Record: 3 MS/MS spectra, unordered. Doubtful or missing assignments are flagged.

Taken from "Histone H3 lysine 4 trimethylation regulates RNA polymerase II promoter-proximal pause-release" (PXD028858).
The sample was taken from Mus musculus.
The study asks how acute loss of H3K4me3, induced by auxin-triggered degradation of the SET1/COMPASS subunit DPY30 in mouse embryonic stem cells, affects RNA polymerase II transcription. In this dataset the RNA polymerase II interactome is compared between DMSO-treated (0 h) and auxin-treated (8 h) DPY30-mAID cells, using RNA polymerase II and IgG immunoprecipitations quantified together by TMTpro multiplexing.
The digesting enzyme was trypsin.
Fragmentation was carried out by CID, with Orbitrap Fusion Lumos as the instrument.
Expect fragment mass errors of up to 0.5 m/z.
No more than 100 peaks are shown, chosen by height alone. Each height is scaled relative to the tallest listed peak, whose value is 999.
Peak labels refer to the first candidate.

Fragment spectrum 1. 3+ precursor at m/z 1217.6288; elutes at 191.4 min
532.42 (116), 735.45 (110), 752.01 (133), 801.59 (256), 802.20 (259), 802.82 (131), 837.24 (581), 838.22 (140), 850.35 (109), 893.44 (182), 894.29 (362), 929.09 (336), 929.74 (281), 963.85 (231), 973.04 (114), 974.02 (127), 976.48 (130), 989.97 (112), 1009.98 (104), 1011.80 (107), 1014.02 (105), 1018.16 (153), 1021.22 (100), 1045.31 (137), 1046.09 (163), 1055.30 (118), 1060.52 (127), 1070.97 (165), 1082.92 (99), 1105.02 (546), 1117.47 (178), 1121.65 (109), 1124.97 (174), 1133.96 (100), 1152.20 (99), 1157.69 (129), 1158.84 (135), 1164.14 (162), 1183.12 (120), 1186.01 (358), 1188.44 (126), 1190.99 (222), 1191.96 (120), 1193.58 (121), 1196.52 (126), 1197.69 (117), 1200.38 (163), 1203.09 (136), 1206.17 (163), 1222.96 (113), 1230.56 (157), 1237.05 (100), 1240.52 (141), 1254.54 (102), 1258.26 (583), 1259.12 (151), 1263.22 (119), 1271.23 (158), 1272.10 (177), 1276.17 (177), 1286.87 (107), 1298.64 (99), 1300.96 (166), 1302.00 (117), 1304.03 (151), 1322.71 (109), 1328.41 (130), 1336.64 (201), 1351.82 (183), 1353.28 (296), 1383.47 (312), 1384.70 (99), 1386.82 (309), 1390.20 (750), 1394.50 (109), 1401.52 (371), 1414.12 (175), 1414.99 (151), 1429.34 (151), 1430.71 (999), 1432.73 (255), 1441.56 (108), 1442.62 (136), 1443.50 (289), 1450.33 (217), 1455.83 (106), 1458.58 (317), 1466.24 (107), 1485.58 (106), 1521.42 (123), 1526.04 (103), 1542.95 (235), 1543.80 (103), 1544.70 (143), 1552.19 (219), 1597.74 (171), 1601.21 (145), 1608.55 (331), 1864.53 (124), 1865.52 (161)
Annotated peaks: b13^2 at 837.24 | b18^2 at 1105.02 | b15^2 at 929.09 | b12^2 at 801.59 | y25^2 at 1351.82 | b11^2 at 752.01 | y28^2 at 1521.42 | y6 at 735.45 | y7 at 850.35 | y12 at 1441.56
Possible peptides:
* [TMTpro]-FRELPAGINSIVAIASYTGYNQEDSVIM[Oxidation]NR selected as M+2 (0.80)
* [TMTpro]-FRELPAGIN[Deamidated]SIVAIASYTGYNQEDSVIM[Oxidation]NR selected as M+1 (0.15)
The extra dalton could be deamidation or an isotope peak.
Species: Mus musculus | Observed mass: 3649.865 Da (M+2 peak)

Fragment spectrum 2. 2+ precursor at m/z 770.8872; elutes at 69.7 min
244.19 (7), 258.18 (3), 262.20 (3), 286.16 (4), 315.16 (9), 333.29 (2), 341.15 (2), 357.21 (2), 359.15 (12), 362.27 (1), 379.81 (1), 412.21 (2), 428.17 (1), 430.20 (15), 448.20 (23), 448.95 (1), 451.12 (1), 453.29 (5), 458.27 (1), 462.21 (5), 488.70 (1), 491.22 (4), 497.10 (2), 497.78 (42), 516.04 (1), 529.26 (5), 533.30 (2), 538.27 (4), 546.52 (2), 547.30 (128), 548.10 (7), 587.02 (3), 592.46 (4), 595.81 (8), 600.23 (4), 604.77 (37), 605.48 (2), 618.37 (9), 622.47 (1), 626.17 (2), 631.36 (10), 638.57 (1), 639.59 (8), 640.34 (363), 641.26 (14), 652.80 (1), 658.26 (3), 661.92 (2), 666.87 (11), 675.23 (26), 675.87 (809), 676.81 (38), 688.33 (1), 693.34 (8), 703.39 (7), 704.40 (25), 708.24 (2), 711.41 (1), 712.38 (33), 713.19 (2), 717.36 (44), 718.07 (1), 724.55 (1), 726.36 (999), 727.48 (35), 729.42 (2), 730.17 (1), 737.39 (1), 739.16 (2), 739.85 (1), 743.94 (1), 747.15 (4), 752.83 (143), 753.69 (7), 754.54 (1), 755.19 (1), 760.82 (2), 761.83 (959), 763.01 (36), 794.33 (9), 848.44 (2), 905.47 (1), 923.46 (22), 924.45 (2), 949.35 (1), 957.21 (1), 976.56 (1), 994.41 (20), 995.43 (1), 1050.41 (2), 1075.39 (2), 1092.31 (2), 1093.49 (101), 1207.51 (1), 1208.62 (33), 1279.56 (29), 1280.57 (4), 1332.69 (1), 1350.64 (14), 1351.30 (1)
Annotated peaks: precursor-H2O^2 at 761.83 | y6 at 547.30 | b8 at 1093.49 | b9 at 1208.62 | b10 at 1279.56 | b4-H2O at 675.23 | y5 at 448.20 | b6 at 923.46 | b7 at 994.41 | b10 13C at 1280.57 | b6 13C at 924.45 | b7 13C at 995.43
Possible peptides:
* [TMTpro]-GETTTEAVDAATA (0.99)
Species: Streptococcus sp. | Observed mass: 1539.760 Da

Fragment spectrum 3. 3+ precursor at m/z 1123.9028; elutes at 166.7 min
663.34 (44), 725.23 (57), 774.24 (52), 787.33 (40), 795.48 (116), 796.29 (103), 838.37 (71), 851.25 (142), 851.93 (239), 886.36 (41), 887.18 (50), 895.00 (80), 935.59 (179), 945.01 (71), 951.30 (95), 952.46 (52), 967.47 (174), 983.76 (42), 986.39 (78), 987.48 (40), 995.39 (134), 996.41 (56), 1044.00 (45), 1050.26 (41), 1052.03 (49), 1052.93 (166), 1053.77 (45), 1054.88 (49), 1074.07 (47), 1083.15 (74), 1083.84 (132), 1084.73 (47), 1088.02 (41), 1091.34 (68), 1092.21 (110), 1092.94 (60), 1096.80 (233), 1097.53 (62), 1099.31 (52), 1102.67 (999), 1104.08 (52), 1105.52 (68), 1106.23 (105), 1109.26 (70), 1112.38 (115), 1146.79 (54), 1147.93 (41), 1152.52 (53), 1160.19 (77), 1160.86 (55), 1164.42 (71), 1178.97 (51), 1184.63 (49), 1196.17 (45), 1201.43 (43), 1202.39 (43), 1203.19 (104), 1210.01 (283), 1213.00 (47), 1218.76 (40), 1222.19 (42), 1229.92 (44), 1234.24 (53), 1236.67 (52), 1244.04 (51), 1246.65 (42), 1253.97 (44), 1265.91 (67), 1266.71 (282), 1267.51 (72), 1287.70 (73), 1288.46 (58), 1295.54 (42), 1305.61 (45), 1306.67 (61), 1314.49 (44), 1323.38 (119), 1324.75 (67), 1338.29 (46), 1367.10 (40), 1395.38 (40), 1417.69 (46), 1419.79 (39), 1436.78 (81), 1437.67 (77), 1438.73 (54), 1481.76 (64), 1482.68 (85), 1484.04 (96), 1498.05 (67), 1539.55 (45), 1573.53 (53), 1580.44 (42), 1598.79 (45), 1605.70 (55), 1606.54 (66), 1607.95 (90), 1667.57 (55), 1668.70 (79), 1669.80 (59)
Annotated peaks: b19^2 at 1210.01 | b20^2 at 1266.71 | b12^2 at 851.93 | y17^2 or a6 at 967.47 | b16^2 at 1052.93 | b6 or b15^2 at 995.39 | b21^2 at 1323.38 | b4 at 795.48 | y26^2 at 1484.04 | y8 at 951.30 | b10 at 1436.78 | b10 13C at 1437.67 | y10 at 1164.42 | y6 at 725.23 | y15 at 1667.57 | y8 13C at 952.46
Possible peptides:
* [TMTpro]-VLYDAEISQIHQ[Deamidated]SVTDTNVILSM[Oxidation]DNSR (0.70)
* [TMTpro]-VLYDAEISQIHQSVTDTNVILSM[Oxidation]DNSR selected as M+1 (0.15)
The extra dalton could be deamidation or an isotope peak.
Species: Homo sapiens | Observed mass: 3368.687 Da